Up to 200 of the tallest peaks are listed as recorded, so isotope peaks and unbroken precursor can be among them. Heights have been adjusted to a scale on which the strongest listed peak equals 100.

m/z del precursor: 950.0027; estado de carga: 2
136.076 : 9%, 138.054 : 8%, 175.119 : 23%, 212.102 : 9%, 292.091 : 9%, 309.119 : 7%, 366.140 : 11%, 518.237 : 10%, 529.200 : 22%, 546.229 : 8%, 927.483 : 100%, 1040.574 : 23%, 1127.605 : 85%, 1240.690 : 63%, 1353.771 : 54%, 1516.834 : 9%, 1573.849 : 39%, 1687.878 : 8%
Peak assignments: y1 +R = 175.119, y8 = 927.483, y9 +L = 1040.574, y10 +S = 1127.605, y11 +L = 1240.690, y12 +L = 1353.771, y13 +Y = 1516.834, y14 +G = 1573.849, b2 +NP = 212.102, b5 +NGY = 546.229, b3-NH3 = 309.119, b4-NH3 = 366.140, b5-NH3 = 529.200, a5 = 518.237, Imm-Y = 136.076
Suggested sequence: NPNGYLLSLPVQELADR
Chance of being right: 99%
Competing matches: none
Molecular formula: C84H135N23O27
Theoretical neutral mass: 1897.9898 Da
Mass error: +0.6 ppm
Cleavages seen: 9 of 16
Precursor neutral mass: 1897.991 Da
Stretches of unproven order: N1-P2, P10-D16

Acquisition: The proteins had been digested by trypsin. Acquisition instrument: Q Exactive Plus.